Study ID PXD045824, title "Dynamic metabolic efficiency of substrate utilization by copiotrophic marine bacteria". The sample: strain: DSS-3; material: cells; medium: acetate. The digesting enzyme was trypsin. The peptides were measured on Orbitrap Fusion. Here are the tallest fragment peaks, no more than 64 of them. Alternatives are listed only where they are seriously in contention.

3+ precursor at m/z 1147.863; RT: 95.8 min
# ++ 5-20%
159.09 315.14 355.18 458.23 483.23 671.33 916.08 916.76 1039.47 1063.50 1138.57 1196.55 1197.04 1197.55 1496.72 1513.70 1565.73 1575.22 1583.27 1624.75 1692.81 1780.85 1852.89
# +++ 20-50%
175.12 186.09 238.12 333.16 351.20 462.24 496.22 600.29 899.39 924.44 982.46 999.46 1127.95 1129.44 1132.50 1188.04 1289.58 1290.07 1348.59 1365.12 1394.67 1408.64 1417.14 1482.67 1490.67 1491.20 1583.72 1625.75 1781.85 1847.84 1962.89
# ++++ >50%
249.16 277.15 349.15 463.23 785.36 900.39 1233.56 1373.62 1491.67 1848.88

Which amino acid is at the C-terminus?
Arginine, written R.

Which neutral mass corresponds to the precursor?
Subtract 1.00728 from the m/z and multiply the result by 3: 3440.567 Da.

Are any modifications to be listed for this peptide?
No, none.

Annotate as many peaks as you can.
y1 175.12
y4 463.23
y5 600.29
y6 671.33
y7 785.36
y8 900.39
y9 999.46
y11 1233.56
y12 1348.59
y17 1847.84
y17++ 924.44
y18 1962.89
y19++ 1039.47
y21++ 1132.50
y22++ 1196.55
y23++ 1289.58
y25++ 1373.62
y26++ 1417.14
y27++ 1490.67
b2 277.15
b4 462.24
y22-NH3++ 1188.04
y25-NH3++ 1365.12
y26-NH3++ 1408.64
a2 249.16
internal-GQ 186.09
internal-WQ 315.14
internal-GQF 333.16
internal-YGQ 349.15
internal-PAW 355.18
internal-PAWQ 483.23
internal-YGQF 496.22
imm. W 159.09
y23++ iso1 1290.07

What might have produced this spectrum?
IYGQFSPAWQSVDDGVQSKDSFVDNAHSNSR (99%)